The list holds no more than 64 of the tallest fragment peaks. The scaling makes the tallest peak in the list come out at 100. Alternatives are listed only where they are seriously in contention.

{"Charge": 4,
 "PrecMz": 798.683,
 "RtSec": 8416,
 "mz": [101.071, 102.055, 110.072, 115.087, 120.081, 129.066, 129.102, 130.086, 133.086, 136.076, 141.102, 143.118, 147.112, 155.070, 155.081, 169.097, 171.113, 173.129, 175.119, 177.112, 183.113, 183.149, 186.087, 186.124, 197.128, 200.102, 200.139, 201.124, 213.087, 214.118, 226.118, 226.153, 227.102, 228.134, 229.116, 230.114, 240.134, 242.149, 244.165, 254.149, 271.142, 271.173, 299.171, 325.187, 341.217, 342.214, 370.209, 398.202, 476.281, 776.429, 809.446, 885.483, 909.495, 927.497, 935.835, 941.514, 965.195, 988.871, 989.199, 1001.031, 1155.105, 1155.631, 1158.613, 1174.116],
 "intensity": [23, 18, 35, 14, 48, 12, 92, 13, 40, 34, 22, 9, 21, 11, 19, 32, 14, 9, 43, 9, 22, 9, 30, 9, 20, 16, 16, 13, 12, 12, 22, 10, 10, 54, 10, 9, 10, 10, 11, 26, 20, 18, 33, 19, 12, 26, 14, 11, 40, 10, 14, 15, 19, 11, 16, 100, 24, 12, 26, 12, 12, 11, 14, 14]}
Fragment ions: 175.119 is y1 | 476.281 is y4 | 885.483 is y23+++ | 941.514 is y25+++ | 965.195 is y26+++ | 988.871 is y27+++ | 129.066 is b2 | 228.134 is b3 | 299.171 is b4 | 370.209 is b5 | 271.173 is y2-NH3 | 186.124 is y3-H2O++ | 1155.105 is y20-NH3++ | 101.071 is a2 | 200.139 is a3 | 342.214 is a5 | 240.134 is internal AAP | 242.149 is internal VAA | 398.202 is internal PATQ | 102.055 is immonium E | 989.199 is y27+++ M+1
Proposed sequence: AGVAAPATQVAQVTLQSVQRRPELEDSTLR (0.60)
Observed mass: 3190.703 Da

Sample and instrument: The sample is from Homo sapiens. Sample details: material: peripheral blood mononuclear cells; treatment: inflammatory stimulation plus dexamethasone; extract: nuclear proteins; method: Q Exactive LC-MS/MS. The proteins were cleaved with trypsin. Ion dissociation was performed by HCD.